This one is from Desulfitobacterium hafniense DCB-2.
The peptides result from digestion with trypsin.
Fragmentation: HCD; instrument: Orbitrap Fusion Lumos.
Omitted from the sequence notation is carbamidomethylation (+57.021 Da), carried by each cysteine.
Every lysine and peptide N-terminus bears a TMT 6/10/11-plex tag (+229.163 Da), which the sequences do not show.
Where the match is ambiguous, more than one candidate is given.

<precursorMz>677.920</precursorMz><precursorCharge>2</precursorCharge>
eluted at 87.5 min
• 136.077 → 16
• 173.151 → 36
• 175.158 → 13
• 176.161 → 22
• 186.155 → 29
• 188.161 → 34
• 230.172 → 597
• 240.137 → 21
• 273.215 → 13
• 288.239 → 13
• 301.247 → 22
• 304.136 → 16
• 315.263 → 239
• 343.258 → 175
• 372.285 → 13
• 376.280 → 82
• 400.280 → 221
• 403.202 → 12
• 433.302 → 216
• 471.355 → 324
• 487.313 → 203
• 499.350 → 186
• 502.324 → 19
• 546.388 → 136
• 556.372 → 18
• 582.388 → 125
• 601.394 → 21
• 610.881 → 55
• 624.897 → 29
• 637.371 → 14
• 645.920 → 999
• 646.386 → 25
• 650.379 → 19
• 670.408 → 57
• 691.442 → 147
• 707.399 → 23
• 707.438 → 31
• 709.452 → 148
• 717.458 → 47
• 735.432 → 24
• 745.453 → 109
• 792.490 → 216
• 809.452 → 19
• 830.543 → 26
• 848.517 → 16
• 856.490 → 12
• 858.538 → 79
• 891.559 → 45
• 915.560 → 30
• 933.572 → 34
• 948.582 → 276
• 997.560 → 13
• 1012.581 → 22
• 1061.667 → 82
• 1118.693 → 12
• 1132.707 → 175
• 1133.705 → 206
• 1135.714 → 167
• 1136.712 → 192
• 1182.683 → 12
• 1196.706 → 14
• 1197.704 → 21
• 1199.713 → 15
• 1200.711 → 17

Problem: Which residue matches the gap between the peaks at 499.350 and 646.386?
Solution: The match is methionine (M) with oxidation: gap 147.036, residue mass 147.035.

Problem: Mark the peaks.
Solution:
- y1 +K, 376.280
- y2 +G, 433.302
- y3 +L, 546.388
- y4 +Y, 709.452
- y5 +M[Oxidation], 856.490
- y7 +GV, 1012.581
- b1 +I, 343.258
- b2 +G, 400.280
- b3 +V, 499.350
- b4 +M[Oxidation], 646.386
- b5 +Y, 809.452
- y4-H2O, 691.442
- y5-CH4SO, 792.490
- y6-CH4SO, 891.559
- y7-CH4SO, 948.582
- b4-CH4SO, 582.388
- b5-CH4SO, 745.453
- b6-CH4SO, 858.538
- b7-CH4SO, 915.560
- a1, 315.263
- a2, 372.285
- a3, 471.355
- p-CH4SO++, 645.920
- internal GVM[Oxidation], 304.136
- imm. Y, 136.077
- cleaved tag, 230.172

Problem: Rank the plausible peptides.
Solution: IGVM[Oxidation]YLGK
Conf.: 0.99

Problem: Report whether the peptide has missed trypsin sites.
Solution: Zero.

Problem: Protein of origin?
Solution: Oligopeptide/dipeptide ABC transporter, ATPase subunit (Dhaf_3017, B8FZX9), residues 225 to 232.